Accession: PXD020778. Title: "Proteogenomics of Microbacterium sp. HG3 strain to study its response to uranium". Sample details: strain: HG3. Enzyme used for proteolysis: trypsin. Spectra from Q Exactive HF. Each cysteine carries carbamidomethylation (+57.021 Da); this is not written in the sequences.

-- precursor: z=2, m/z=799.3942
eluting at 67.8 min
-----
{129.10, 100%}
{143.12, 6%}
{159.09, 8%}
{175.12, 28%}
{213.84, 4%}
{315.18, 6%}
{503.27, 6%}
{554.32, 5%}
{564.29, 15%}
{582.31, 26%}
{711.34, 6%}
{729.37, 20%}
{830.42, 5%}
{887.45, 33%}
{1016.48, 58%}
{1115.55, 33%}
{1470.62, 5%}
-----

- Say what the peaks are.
  159.09 Imm-W, 175.12 y1, 315.18 internal-WK, 503.27 y4, 564.29 b5-H2O, 582.31 b5, 711.34 b6, 729.37 y6, 830.42 y7, 887.45 y8, 1016.48 y9, 1115.55 y10

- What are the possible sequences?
  1) (-17.03)-QGWKVEGTPEWAAR: 0.99

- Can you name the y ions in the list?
  y1, y4, y6, y7, y8, y9 and y10.

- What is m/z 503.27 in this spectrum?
  The ion observed at m/z 503.27 is y4. It represents the last 4 residues (WAAR), charge 1+.

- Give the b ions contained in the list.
  b5 and b6.

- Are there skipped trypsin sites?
  Total missed: 1 (after K4).